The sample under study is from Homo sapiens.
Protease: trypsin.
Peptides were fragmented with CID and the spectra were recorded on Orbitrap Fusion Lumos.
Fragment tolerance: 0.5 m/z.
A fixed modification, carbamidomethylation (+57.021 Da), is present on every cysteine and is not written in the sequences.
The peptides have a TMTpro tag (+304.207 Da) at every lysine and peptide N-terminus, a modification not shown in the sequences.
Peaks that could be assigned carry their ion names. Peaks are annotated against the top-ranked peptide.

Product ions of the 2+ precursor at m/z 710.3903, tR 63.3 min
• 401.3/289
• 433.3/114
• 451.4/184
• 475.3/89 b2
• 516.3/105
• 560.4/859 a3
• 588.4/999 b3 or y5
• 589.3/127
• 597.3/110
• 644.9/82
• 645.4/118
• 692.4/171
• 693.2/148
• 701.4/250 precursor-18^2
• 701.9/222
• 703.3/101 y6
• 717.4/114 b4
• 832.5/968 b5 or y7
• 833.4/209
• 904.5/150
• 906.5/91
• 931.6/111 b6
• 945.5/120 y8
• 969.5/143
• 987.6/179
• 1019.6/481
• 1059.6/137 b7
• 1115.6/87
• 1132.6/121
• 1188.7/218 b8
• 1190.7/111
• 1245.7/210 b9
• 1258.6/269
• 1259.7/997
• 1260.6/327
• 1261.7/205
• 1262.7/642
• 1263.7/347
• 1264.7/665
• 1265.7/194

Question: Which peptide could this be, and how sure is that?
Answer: GLLEDVQEGR
Posterior probability: 0.99
Other contenders: none in contention